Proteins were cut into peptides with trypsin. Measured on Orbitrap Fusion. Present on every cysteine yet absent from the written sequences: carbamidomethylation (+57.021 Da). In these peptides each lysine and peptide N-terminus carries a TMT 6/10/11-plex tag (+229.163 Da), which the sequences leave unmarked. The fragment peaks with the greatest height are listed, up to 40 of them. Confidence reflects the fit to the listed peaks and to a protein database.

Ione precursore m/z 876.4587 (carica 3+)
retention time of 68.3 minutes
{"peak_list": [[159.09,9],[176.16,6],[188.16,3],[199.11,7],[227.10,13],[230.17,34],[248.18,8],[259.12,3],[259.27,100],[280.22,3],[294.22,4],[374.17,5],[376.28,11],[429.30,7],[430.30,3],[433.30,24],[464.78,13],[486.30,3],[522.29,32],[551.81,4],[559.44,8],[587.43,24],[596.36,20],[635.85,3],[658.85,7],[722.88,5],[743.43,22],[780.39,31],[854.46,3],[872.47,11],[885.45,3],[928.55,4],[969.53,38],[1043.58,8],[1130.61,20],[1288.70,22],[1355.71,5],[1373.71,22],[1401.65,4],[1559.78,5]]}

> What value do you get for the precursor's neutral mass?
Taking the proton mass 1.00728 off the m/z and then multiplying by 3 gives 2626.354 Da.

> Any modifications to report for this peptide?
No, none.

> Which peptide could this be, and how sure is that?
1. KPEDDSWGADVPEFYGK [0.99]

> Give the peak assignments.
159.09 W immonium, 199.11 internal-PE-CO, 227.10 internal-PE, 230.17 intact tag, 294.22 b1++, 374.17 internal-PEF, 376.28 y1, 433.30 y2, 464.78 b4++, 522.29 b5++, 559.44 a1, 587.43 b1, 596.36 y3, 658.85 b7++, 722.88 b9++, 743.43 y4, 780.39 b10++, 854.46 y5-H2O, 872.47 y5, 928.55 b4, 969.53 y6, 1043.58 b5, 1130.61 b6, 1355.71 b8-H2O, 1373.71 b8, 1559.78 b10

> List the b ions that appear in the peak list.
b1, b4, b5, b6, b7, b8, b9 and b10.

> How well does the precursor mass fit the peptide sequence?
Expected m/z 876.4581; deviation +0.7 ppm.

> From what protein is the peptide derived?
scyllo-inositol 2-dehydrogenase (NADP(+)) IolW (iolW, O32223), residues 273 to 289.

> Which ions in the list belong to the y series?
y1, y2, y3, y4, y5 and y6.